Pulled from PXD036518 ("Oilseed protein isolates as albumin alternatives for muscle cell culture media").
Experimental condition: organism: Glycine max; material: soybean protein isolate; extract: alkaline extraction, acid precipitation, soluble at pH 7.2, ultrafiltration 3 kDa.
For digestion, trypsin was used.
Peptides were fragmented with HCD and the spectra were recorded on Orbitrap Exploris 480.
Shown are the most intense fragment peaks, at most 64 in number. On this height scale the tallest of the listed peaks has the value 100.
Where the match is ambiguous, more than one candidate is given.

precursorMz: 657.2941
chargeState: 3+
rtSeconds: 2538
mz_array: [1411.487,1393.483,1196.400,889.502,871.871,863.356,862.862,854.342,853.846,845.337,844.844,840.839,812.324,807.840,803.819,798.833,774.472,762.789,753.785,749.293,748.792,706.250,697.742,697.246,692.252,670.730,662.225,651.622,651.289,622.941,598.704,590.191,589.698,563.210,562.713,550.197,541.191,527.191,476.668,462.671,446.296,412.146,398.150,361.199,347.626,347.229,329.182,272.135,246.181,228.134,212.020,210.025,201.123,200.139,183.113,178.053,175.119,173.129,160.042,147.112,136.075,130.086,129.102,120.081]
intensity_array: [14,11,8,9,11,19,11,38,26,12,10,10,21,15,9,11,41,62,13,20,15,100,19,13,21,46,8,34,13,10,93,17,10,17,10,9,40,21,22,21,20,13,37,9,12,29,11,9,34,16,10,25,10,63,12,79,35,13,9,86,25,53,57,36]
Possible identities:
1. NLQGENEEEDSGAIVTVK with a calcium ion in place of two protons (+37.947 Da); the site is not settled - probable, 90%
From protein: Glycinin G2 (GY2, P04405) | Organism: Glycine max
Fragment matches: 147.112 y1, 246.181 y2, 347.229 y3, 446.296 y4, 774.472 y8, 889.502 y9, 807.840 y15^2, 871.871 y16^2, 228.134 b2, 1196.400 b10, 1411.487 b13, 129.102 y1-H2O, 130.086 y1-NH3, 798.833 y15-H2O^2, 862.862 y16-H2O^2, 863.356 y16-NH3^2, 1393.483 b13-H2O, 200.139 a2, 651.289 precursor-H2O^3, 651.622 precursor-NH3^3, 329.182 internal-SGAI